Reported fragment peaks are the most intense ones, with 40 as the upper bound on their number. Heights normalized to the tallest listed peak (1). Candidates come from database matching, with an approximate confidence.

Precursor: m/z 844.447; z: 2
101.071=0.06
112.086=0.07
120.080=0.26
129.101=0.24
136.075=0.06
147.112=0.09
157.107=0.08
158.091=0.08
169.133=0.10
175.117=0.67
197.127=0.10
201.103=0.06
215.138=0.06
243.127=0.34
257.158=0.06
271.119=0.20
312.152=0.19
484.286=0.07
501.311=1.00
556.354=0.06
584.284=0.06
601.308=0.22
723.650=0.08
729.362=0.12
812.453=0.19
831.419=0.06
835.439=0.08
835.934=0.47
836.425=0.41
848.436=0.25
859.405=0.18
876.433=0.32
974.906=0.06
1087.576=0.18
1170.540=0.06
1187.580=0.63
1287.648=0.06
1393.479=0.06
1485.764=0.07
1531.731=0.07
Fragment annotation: y1 at 175.117; y4 at 501.311; y7 at 812.453; y10 at 1087.576; y12 at 1287.648; b5 at 601.308; b7 at 729.362; b8 at 876.433; b11 at 1187.580; y1-H2O at 157.107; y1-NH3 at 158.091; y2-NH3 at 257.158; y4-NH3 at 484.286; b2-NH3 at 271.119; b5-NH3 at 584.284; b8-NH3 at 859.405; b11-NH3 at 1170.540; a8 at 848.436; p-H2O++ at 835.439; p-NH3++ at 835.934; int. PV-CO at 169.133; int. PV at 197.127; int. PVD at 312.152; imm. R-NH3 at 112.086; imm. F at 120.080
Match: RMLAEAGFPVDNLVR, 0.90
PTMs: none
Formula: C74H122N22O21S
Bonds covered: 6 of 14
Species: Streptomyces coelicolor

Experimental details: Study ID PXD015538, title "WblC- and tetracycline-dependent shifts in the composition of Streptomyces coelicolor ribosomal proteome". Species of origin: Streptomyces coelicolor A3(2). The sample: strain: A3(2); material: 70S ribosome fraction; genotype: wild type; treatment: untreated. Peptides were generated by digestion with trypsin. Peptides were fragmented with HCD and the spectra were recorded on Q Exactive.